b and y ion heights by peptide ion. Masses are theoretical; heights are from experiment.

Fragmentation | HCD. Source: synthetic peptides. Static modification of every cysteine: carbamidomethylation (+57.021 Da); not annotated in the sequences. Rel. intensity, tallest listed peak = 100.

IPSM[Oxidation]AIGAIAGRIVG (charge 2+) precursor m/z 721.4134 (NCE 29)
175.11 (3) = y2; 211.14 (13) = b2; 288.19 (1) = y3; 298.18 (6) = b3;
444.29 (2) = y4; 445.21 (9) = b4; 501.31 (15) = y5; 516.25 (34) = b5;
572.35 (25) = y6; 572.83 (1) = y12++; 577.82 (20) = b12++; 616.34 (2) = y13++;
629.33 (15) = b6; 634.36 (19) = b13++; 664.87 (100) = y14++; 683.90 (29) = b14++;
685.44 (21) = y7; 686.35 (2) = b7; 756.47 (13) = y8; 757.39 (6) = b8;
813.49 (86) = y9; 870.48 (4) = b9; 926.58 (27) = y10; 941.51 (2) = b10;
997.62 (18) = y11; 1144.65 (5) = y12; 1231.68 (18) = y13; 1328.74 (3) = y14

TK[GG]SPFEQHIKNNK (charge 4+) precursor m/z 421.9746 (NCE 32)
147.11 (56) = y1; 172.60 (7) = b2++; 216.12 (7) = b3++; 261.16 (24) = y2;
344.19 (48) = b2; 375.20 (39) = y3; 377.22 (24) = y6++; 418.89 (55) = y10+++;
431.22 (50) = b3; 441.25 (17) = y7++; 503.29 (51) = y4; 505.77 (72) = y8++;
579.31 (91) = y9++; 616.38 (30) = y5; 627.83 (100) = y10++; 671.35 (38) = y11++;
753.44 (33) = y6; 881.50 (14) = y7; 1010.54 (15) = y8

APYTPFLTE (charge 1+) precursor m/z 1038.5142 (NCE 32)
148.06 (3) = y1; 169.10 (19) = b2; 249.11 (14) = y2; 332.16 (19) = b3;
433.21 (47) = b4; 509.26 (6) = y4; 606.31 (100) = y5; 677.33 (10) = b6;
707.36 (18) = y6; 790.41 (11) = b7; 891.46 (5) = b8

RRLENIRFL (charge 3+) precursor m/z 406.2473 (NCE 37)
132.10 (18) = y1; 157.11 (30) = b2++; 278.17 (38) = b4++; 279.17 (16) = y2;
335.19 (100) = b5++; 391.74 (27) = b6++; 435.27 (57) = y3; 452.77 (12) = y7++;
530.82 (3) = y8++; 548.36 (28) = y4; 555.34 (7) = b4; 662.40 (29) = y5;
669.38 (8) = b5; 782.46 (10) = b6; 791.44 (21) = y6; 904.53 (12) = y7

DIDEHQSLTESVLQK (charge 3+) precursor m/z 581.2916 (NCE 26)
147.11 (7) = y1; 229.12 (25) = b2; 275.17 (9) = y2; 344.15 (3) = b3;
388.26 (15) = y3; 402.73 (9) = y7++; 413.17 (6) = b7++; 469.71 (2) = b8++;
487.32 (6) = y4; 520.24 (9) = b9++; 574.36 (34) = y5; 584.76 (1) = b10++;
610.25 (3) = b5; 635.34 (12) = y11++; 699.86 (7) = y12++; 703.40 (31) = y6;
738.31 (5) = b6; 757.38 (100) = y13++; 804.45 (53) = y7; 813.92 (2) = y14++;
825.34 (28) = b7; 917.53 (5) = y8; 938.42 (10) = b8; 1004.56 (7) = y9;
1039.47 (2) = b9; 1132.62 (3) = y10

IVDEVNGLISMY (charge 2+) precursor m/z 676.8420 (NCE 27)
182.08 (100) = y1; 213.16 (25) = b2; 313.12 (45) = y2; 328.19 (7) = b3;
400.15 (24) = y3; 457.23 (19) = b4; 556.30 (12) = b5; 670.34 (9) = b6;
727.36 (29) = b7; 797.39 (7) = y7; 840.45 (49) = b8; 953.53 (16) = b9;
1040.56 (14) = b10

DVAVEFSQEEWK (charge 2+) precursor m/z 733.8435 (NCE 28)
147.11 (9) = y1; 215.10 (58) = b2; 286.14 (100) = b3; 333.19 (18) = y2;
385.21 (21) = b4; 462.23 (9) = y3; 514.25 (8) = b5; 591.28 (12) = y4;
626.80 (2) = y10++; 661.32 (3) = b6; 719.34 (7) = y5; 806.37 (35) = y6;
953.44 (57) = y7; 1082.48 (86) = y8; 1181.55 (28) = y9; 1252.58 (26) = y10